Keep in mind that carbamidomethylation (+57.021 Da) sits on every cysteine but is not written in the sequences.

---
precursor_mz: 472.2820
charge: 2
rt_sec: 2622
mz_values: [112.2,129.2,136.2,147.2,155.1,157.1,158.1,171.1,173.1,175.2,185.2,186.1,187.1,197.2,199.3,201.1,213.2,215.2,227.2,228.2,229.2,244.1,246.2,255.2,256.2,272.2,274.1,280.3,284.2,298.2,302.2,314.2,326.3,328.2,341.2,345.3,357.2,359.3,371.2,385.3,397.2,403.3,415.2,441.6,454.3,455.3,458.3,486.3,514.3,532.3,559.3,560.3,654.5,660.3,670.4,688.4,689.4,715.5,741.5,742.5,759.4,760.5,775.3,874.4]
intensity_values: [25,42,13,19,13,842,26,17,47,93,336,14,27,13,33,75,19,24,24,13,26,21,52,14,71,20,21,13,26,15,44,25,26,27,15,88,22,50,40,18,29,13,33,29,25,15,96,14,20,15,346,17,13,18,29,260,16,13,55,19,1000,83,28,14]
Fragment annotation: 175.2 y1 +R | 246.2 y2 +A | 345.3 y3 +V | 458.3 y4 +L | 559.3 y5 +T | 688.4 y6 +E | 759.4 y7 +A | 185.2 b2 +AI | 256.2 b3 +A | 385.3 b4 +E | 486.3 b5 +T | 229.2 y2-NH3 | 328.2 y3-NH3 | 157.1 a2 | 357.2 a4 | 560.3 y5 13C | 689.4 y6 13C | 760.5 y7 13C
Hits:
  AIAETLVAR [firm]
Modified residues: none
Formula: C41H74N12O13
Monoisotopic mass: 942.5498 Da
Precursor error: -0.4 ppm
Matched intensity: 75%
Precursor neutral mass: 942.549 Da

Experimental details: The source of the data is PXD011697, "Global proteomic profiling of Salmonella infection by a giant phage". The analysed material came from Salmonella phage SPN3US. The sample: material: cells; medium: M9CA medium with glucose. Proteins were proteolysed with trypsin. Tandem mass spectra were obtained on Orbitrap Fusion Lumos. Expect fragment mass errors of up to 0.5 m/z.